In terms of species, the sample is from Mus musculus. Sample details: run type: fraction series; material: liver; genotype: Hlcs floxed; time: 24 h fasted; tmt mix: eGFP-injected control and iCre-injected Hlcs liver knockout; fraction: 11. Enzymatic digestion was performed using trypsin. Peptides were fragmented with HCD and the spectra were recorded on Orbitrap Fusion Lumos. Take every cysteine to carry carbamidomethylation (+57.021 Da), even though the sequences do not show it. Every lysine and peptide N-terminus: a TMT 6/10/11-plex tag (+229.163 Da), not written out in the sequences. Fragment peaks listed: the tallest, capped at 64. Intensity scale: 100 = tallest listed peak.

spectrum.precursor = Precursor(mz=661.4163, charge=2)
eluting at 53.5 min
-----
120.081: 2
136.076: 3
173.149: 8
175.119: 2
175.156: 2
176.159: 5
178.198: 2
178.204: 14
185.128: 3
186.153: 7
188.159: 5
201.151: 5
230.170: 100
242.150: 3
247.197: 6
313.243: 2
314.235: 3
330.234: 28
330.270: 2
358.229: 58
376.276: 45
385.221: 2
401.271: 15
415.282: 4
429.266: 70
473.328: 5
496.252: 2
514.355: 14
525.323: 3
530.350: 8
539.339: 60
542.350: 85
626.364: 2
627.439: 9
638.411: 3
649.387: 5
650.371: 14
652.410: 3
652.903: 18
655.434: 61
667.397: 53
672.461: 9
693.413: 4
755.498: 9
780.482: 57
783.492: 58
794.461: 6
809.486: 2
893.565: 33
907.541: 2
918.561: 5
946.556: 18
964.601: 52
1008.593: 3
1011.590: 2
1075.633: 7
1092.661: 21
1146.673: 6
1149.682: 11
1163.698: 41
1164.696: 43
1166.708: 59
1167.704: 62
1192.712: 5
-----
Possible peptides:
1) QALLQYK | 99%
Calculated monoisotopic mass: 1320.8171 Da
Error: +0.7 ppm
Explained intensity: 70%
Bond coverage: 6 of 6
Protein's organism: Mus musculus
Observed mass: 1320.818 Da
Order taken from the database: none
Peaks accounted for: 376.276 y1; 539.339 y2; 667.397 y3; 780.482 y4; 893.565 y5; 964.601 y6; 358.229 b1; 429.266 b2; 542.350 b3; 655.434 b4; 783.492 b5; 946.556 b6; 649.387 y3-H2O; 650.371 y3-NH3; 525.323 b3-NH3; 638.411 b4-NH3; 330.234 a1; 401.271 a2; 514.355 a3; 627.439 a4; 755.498 a5; 918.561 a6; 652.410 p-H2O^2; 652.903 p-NH3^2; 185.128 int AL; 242.150 int LQ; 136.076 immonium Y; 230.170 tag ion